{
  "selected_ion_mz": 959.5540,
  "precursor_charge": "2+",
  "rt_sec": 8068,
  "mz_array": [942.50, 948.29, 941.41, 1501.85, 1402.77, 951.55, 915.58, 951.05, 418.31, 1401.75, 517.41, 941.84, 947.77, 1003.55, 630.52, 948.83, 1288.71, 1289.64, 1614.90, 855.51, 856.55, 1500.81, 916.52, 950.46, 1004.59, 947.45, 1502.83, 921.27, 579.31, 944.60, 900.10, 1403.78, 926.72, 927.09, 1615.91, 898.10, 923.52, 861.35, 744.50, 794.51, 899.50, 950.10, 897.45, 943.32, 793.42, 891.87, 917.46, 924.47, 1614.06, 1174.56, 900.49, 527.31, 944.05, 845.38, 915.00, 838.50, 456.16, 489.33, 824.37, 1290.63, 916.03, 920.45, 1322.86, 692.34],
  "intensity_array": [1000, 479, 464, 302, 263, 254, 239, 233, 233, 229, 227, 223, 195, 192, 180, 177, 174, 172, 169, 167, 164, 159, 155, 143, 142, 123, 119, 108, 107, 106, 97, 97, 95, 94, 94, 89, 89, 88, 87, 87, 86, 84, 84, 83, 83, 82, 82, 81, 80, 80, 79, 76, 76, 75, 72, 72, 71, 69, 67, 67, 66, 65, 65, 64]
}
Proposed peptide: (+304.21)-LVINGNPITIFQER (99%)
Modified residues: an iTRAQ 8-plex tag on the N-terminus; Theoretical neutral mass: 1917.0991 Da; Mass error: -2.9 ppm; Share of listed intensity explained: 30%; Cleavages seen: 9 of 13; Source protein: Glyceraldehyde-3-phosphate dehydrogenase (GAPDH, P04406); Location: 67-80; Stretches of unproven order: G5-N6, P7-I8, F11-Q12, E13-R14
Peak annotations: 579.31 is y4, 692.34 is y5, 793.42 is y6, 1003.55 is y8, 1174.56 is y10, 1288.71 is y11, 1401.75 is y12, 1500.81 is y13, 418.31 is b1, 517.41 is b2, 630.52 is b3, 744.50 is b4, 915.58 is b6, 1614.90 is b12, 1322.86 is b10-NH3, 489.33 is a2, 950.46 is prec-H2O^2+, 1004.59 is y8 isotope, 1289.64 is y11 isotope, 1615.91 is b12 isotope

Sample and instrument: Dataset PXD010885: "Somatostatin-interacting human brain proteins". Organism(s): Homo sapiens. Recorded for this sample: material: brain frontal lobe extract; clinical group: non-dementia postmortem; extract: streptavidin affinity capture eluate with biotinylated somatostatin peptide baits; mixed baits: SST28, SST14, SST14Δ7–10 control. Protein cleavage by trypsin. Instrument: Orbitrap Fusion ETD, CID. Fragment tolerance: 0.5 m/z.